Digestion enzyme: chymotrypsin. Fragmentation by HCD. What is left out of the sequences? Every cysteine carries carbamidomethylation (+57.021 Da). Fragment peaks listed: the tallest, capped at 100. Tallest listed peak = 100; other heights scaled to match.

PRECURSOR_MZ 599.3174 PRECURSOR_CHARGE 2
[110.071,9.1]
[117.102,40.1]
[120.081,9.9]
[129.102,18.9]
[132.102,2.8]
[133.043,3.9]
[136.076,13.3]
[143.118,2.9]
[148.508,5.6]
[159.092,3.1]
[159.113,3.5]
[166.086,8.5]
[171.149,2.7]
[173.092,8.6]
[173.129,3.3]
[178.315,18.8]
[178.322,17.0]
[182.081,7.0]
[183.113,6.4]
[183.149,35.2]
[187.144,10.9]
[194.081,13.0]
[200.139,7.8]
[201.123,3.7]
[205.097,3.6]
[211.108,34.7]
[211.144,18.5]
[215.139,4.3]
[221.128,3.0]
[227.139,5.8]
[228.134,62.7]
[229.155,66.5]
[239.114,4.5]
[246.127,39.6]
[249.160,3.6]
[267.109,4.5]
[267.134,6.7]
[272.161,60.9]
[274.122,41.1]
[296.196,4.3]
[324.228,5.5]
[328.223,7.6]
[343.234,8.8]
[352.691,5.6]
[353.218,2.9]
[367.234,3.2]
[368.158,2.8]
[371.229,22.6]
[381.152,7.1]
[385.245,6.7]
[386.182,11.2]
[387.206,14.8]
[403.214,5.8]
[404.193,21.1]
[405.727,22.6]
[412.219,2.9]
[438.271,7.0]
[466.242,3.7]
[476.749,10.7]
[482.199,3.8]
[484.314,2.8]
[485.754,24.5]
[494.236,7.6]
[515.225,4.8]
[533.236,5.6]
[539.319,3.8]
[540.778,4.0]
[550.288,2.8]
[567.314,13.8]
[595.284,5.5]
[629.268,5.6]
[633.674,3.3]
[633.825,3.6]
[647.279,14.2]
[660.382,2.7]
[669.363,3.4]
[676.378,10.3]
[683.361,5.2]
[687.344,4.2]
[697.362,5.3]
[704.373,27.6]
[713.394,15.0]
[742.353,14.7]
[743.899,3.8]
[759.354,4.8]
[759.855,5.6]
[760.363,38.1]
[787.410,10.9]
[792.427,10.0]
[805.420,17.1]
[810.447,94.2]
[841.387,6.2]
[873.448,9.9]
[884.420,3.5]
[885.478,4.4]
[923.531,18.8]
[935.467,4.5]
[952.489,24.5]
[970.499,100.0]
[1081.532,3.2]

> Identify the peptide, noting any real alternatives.
1. VQPILNEHTF 99%

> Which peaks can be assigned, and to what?
970.499 y8+
228.134 b2+
760.363 y6+
211.108 b2-NH3+
704.373 internal PILNEH
952.489 y8-H2O+
485.754 y8++
404.193 y3+
742.353 y6-H2O+
647.279 y5+
567.314 internal PILNE
386.182 y3-H2O+
476.749 y8-H2O++
120.081 F immonium
873.448 y7+
110.071 H immonium
166.086 y1+
200.139 a2+
494.236 internal LNEH
381.152 internal NEH
438.271 b4+
267.134 y2+
533.236 y4+
629.268 y5-H2O+
324.228 internal PIL
515.225 y4-H2O+
540.778 y9-H2O++
482.199 internal NEHT
1081.532 y9-NH3+
368.158 internal EHT

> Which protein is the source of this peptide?
Haptoglobin (HP, P00738), residues 330 to 339 (not unique: other genes encoding it, 1).

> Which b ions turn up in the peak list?
b2 and b4.

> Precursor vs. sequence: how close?
That is an error of +1.1 ppm, since the calculated m/z is 599.3168.

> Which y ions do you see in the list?
y1, y2, y3, y4, y5, y6, y7 and y8.